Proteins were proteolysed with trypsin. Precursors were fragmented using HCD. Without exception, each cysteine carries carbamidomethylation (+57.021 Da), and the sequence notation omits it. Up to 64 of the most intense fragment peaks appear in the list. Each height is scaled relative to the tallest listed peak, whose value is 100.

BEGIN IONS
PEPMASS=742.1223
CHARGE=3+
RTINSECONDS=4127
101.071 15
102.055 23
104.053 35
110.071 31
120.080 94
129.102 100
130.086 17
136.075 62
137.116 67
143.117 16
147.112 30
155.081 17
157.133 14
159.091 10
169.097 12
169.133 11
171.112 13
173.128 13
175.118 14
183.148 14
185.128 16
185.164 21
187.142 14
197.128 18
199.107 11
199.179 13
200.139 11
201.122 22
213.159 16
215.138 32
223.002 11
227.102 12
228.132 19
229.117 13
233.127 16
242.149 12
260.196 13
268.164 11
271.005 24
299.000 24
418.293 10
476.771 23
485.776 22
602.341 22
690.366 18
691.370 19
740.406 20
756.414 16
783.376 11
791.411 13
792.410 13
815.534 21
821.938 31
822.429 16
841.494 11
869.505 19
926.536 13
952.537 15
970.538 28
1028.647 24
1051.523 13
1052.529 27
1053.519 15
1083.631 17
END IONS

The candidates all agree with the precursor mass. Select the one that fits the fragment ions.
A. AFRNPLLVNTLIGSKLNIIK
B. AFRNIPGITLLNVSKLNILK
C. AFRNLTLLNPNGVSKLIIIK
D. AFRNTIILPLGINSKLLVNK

Pick B, AFRNIPGITLLNVSKLNILK.

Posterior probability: 99%
Matched peaks: 120.080 imm. F; 129.102 y1-H2O; 130.086 y1-NH3; 147.112 y1; 187.142 y3²⁺; 260.196 y2; 268.164 internal IPG; 476.771 b9-H2O²⁺; 485.776 b9²⁺; 602.341 b5; 756.414 b7; 815.534 y7; 869.505 b8; 926.536 b17²⁺; 952.537 b9-H2O; 970.538 b9; 1028.647 y9; 1083.631 b10